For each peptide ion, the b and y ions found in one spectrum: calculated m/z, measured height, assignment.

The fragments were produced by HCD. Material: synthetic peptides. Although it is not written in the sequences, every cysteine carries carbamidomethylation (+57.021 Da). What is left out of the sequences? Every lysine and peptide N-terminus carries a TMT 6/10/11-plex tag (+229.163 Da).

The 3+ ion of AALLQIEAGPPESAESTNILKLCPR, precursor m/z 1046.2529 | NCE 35
[175.119]=80 y1
[272.172]=120 y2
[301.207]=200 b1
[372.244]=380 b2
[432.202]=120 y3
[451.776]=30 y5^2
[485.328]=679 b3
[508.318]=30 y6^2
[545.286]=170 y4
[564.860]=20 y7^2
[598.413]=599 b4
[621.881]=40 y8^2
[672.405]=60 y9^2
[715.921]=160 y10^2
[726.471]=999 b5
[780.443]=60 y11^2
[815.961]=50 y12^2
[839.555]=400 b6
[859.477]=210 y13^2
[902.544]=140 y5
[923.998]=30 y14^2
[968.598]=500 b7
[972.525]=180 y15^2
[1015.628]=190 y6
[1021.051]=859 y16^2
[1039.635]=450 b8
[1049.562]=490 y17^2
[1085.080]=270 y18^2
[1096.656]=699 b9
[1128.712]=60 y7
[1149.602]=250 y19^2
[1206.144]=180 y20^2
[1242.755]=100 y8
[1270.173]=90 y21^2
[1296.736]=40 b21^2
[1326.715]=100 y22^2
[1343.803]=110 y9
[1383.257]=50 y23^2
[1430.835]=210 y10
[1481.820]=60 b24^2
[1559.878]=130 y11
[1630.915]=90 y12
[1717.947]=80 y13
[1846.989]=30 y14

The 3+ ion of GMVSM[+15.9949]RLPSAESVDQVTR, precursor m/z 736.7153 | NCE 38
[175.119]=839 y1
[276.167]=160 y2
[287.192]=190 b1
[375.235]=60 y3
[418.232]=450 b2
[454.238]=40 b6^2
[503.294]=999 y4
[517.301]=340 b3
[604.333]=350 b4
[618.321]=110 y5
[638.341]=40 b10^2
[702.862]=80 b11^2
[717.389]=90 y6
[729.389]=80 y13^2
[804.421]=330 y7
[853.426]=90 b14^2
[933.464]=130 y8
[1004.501]=180 y9
[1091.533]=240 y10
[1188.585]=699 y11
[1301.670]=150 y12

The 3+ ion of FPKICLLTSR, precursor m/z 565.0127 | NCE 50
[175.119]=999 y1
[262.151]=240 y2
[363.199]=220 y3
[377.239]=839 b1
[416.278]=899 b3^2
[472.820]=430 b4^2
[474.291]=50 b2
[476.283]=190 y4
[552.836]=450 b5^2
[589.367]=170 y5
[658.900]=110 y9^2
[749.397]=250 y6
[862.482]=220 y7

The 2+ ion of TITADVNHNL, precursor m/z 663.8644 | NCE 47
[132.102]=20 y1
[246.145]=20 y2
[331.218]=310 b1
[383.204]=40 y3
[444.302]=220 b2
[545.350]=220 b3
[616.387]=120 b4
[731.414]=999 b5
[830.482]=120 b6
[944.525]=100 b7

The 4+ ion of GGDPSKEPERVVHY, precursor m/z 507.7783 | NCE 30
[182.081]=160 y1
[319.140]=60 y2
[337.193]=10 y5^2
[450.240]=140 y7^2
[459.240]=759 b3
[500.795]=70 b6^2
[504.612]=30 b10^3
[523.958]=999 y11^3
[537.635]=60 b11^3
[565.316]=130 b7^2
[570.658]=310 b12^3
[616.344]=280 b13^3
[899.473]=20 y7

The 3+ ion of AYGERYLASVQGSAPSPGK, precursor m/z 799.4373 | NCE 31
[265.679]=220 y3^2
[301.207]=60 b1
[309.195]=40 y4^2
[357.721]=110 y5^2
[376.276]=70 y1
[393.240]=30 y6^2
[403.722]=40 b5^2
[433.297]=50 y2
[464.271]=20 b2
[465.266]=10 y8^2
[485.253]=10 b6^2
[530.350]=579 y3
[541.795]=30 b7^2
[577.314]=20 b8^2
[617.382]=170 y4
[620.830]=80 b9^2
[650.335]=50 b4
[670.364]=100 b10^2
[714.435]=999 y5
[734.393]=270 b11^2
[762.904]=210 b12^2
[785.472]=160 y6
[806.436]=659 b5
[841.939]=819 b14^2
[872.504]=70 y7
[873.989]=50 y15^2
[890.465]=40 b15^2
[929.525]=190 y8
[933.981]=180 b16^2
[967.021]=50 y17^2
[1011.018]=20 b18^2
[1048.552]=80 y18^2
[1057.584]=70 y9
[1082.583]=20 b7
[1153.620]=30 b8
[1156.652]=20 y10
[1240.652]=30 b9
[1243.684]=10 y11
[1339.721]=60 b10
[1467.779]=30 b11
[1524.801]=30 b12
[1611.833]=30 b13
[1682.870]=80 b14

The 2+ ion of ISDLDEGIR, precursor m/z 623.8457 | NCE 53
[175.119]=999 y1
[288.203]=50 y2
[343.254]=190 b1
[345.224]=330 y3
[430.286]=70 b2
[474.267]=240 y4
[545.313]=420 b3
[589.294]=10 y5
[658.397]=40 b4
[702.378]=40 y6
[773.424]=130 b5
[902.467]=10 b6